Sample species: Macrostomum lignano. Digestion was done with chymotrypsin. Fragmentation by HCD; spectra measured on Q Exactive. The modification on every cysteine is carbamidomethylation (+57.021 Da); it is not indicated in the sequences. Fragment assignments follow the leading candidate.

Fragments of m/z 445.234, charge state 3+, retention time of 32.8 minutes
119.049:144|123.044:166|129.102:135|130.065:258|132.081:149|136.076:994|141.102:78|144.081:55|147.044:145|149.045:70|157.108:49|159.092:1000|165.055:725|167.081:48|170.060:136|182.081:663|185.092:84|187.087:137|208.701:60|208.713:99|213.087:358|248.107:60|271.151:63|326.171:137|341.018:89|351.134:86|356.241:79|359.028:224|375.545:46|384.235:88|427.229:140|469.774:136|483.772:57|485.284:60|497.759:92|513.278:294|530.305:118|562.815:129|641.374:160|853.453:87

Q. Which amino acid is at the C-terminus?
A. Y, tyrosine.

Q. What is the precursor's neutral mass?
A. Neutral mass = 3 × (m/z − 1.00728) = 1332.680 Da.

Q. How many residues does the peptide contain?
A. Peptide length = 10 residues.

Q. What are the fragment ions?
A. 136.076 (Imm-Y), 159.092 (Imm-W), 182.081 (y1), 185.092 (internal PD-CO), 213.087 (internal PD), 271.151 (b2), 326.171 (internal PDL), 356.241 (a3), 384.235 (b3), 427.229 (b7++), 483.772 (b8++), 485.284 (a4), 513.278 (b4), 641.374 (b5), 853.453 (b7)

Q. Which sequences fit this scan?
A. RNIEKPDLWY, probability 99%

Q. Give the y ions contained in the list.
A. y1.